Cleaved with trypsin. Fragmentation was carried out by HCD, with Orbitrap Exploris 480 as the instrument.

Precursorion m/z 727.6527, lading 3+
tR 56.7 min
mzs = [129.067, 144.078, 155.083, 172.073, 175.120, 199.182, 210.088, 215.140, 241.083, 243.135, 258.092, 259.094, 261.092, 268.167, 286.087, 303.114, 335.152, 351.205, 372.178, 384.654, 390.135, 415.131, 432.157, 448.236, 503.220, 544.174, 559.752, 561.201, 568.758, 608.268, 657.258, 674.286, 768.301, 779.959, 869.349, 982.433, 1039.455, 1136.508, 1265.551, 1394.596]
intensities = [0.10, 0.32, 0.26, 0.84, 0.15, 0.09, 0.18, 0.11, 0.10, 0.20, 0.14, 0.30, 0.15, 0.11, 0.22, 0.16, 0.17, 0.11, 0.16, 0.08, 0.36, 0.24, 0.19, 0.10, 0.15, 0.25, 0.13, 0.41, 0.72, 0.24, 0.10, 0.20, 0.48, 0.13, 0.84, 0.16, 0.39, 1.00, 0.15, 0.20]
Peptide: (carb)-QMEELIEEPGLTC(cam)C(cam)IC(cam)R, fairly confident
Mods: carbamylation on the N-terminus, carbamidomethylation on C13, carbamidomethylation on C14 and carbamidomethylation on C16 | Molecular formula: C87H145N25O32S4 | Error: -0.3 ppm | Explained intensity: 93% | Bond coverage: 16 of 16 | Order not shown by the fragments: none
Marked peaks: 175.120 (y1), 335.152 (y2), 448.236 (y3), 608.268 (y4), 768.301 (y5), 384.654 (y5 2+), 869.349 (y6), 982.433 (y7), 1039.455 (y8), 1136.508 (y9), 568.758 (y9 2+), 1265.551 (y10), 1394.596 (y11), 172.073 (b1), 303.114 (b2), 432.157 (b3), 561.201 (b4), 674.286 (b5), 559.752 (y9-H2O 2+), 286.087 (b2-NH3), 415.131 (b3-NH3), 544.174 (b4-NH3), 657.258 (b5-NH3), 144.078 (a1), 155.083 (int PG), 215.140 (int LT), 241.083 (int EE-H2O), 243.135 (int EL), 259.094 (int EE), 261.092 (int ME), 268.167 (int PGL), 372.178 (int EEL), 390.135 (int MEE), 503.220 (int MEEL)